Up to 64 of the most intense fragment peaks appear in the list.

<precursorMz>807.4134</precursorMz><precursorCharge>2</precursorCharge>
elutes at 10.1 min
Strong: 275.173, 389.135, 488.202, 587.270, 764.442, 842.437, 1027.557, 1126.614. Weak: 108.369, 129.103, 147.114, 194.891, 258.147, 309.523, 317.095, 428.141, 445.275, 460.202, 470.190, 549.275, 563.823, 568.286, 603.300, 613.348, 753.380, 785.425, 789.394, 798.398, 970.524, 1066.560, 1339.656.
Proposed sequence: GSEDVVGKGPQDAVQK (0.99)
Mods: none
Molecular formula: C67H112N20O26
Monoisotopic mass: 1612.8057 Da
Precursor mass error: +4.1 ppm
Explained intensity: 75%
Protein: Acyl-CoA N-acyltransferase (DEACI_0218, A0A8S0WDV5)
Residues: 289-304
Protein's organism: Acididesulfobacillus acetoxydans
Interpreted peaks:
  1027.557 y10
  842.437 y8
  488.202 b5
  1126.614 y11
  389.135 b4
  275.173 y2
  587.270 b6
  470.190 b5-H2O
  445.275 y4
  129.103 y1-H2O
  1339.656 b14
  798.398 prec-H2O++
  785.425 y7
  258.147 y2-NH3
  147.114 y1
  613.348 y12++
  970.524 y9
  563.823 y11++

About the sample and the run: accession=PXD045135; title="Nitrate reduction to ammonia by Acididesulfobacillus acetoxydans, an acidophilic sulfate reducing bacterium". The specimen is from Acididesulfobacillus acetoxydans. Sample conditions: strain: DSM 29876; material: cells; medium: anoxic basal medium with glycerol and yeast extract; time: mid-exponential phase; treatment: sulfate as electron acceptor (20 mM sulfate). Protein cleavage by trypsin. Acquisition: HCD on Orbitrap Exploris 480.